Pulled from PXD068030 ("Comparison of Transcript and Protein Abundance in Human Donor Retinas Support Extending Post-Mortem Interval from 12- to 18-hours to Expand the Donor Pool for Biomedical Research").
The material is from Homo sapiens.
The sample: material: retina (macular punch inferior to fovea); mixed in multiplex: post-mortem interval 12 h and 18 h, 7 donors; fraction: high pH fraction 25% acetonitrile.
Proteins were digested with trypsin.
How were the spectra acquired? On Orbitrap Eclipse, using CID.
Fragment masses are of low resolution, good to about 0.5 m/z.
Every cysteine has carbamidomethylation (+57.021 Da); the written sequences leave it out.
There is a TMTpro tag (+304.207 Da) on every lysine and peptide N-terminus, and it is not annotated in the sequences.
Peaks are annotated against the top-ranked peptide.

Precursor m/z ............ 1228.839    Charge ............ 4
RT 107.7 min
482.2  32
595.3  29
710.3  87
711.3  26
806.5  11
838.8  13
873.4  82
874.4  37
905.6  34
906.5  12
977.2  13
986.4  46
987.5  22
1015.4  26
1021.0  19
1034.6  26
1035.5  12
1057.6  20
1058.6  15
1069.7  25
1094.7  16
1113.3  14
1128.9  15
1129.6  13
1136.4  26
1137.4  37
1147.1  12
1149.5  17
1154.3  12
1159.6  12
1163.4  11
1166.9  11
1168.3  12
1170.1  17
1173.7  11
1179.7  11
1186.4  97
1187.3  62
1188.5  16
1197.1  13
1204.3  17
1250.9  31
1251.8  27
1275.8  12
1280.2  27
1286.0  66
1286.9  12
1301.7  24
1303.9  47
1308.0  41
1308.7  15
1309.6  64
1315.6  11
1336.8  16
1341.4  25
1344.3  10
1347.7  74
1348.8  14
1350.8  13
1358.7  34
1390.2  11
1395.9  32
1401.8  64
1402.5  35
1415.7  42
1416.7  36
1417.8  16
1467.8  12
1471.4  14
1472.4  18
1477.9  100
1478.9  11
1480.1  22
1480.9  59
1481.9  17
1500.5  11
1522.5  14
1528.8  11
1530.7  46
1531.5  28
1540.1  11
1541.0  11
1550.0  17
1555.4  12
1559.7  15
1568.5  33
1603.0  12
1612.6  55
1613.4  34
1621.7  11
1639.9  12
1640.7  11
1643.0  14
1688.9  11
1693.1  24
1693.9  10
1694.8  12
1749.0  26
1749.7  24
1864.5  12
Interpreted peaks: 482.2: y3 +CFR, 595.3: y4 +I, 710.3: y5 +D, 873.4: y6 +Y, 986.4: y7 +L, 1057.6: y8 +A, 1528.8: y12, 1688.9: y13 +C, 977.2: y15^2 +TY, 1149.5: y18^2 +TDE, 1402.5: y35^3, 806.5: b5, 905.6: b6 +V, 1034.6: b7 +E, 1250.9: b20^2, 1308.0: b21^2 +N, 1358.7: b22^2 +T, 1530.7: b25^2 +DET, 1612.6: b26^2 +Y, 1749.0: b28^2 +CI, 1471.4: b24-H2O^2, 1186.4: b19^2 or y9, 1415.7: y11 or b23^2, 711.3: y5 M+1, 874.4: y6 M+1, 906.5: b6 M+1, 987.5: y7 M+1, 1035.5: b7 M+1, 1058.6: y8 M+1
Candidate peptides:
  VSDTVVEPYNATLSIHQLVENTDETYCIDNEALYDICFR at M+1 [75%]
Neutral mass: 4911.327 Da (M+1 peak)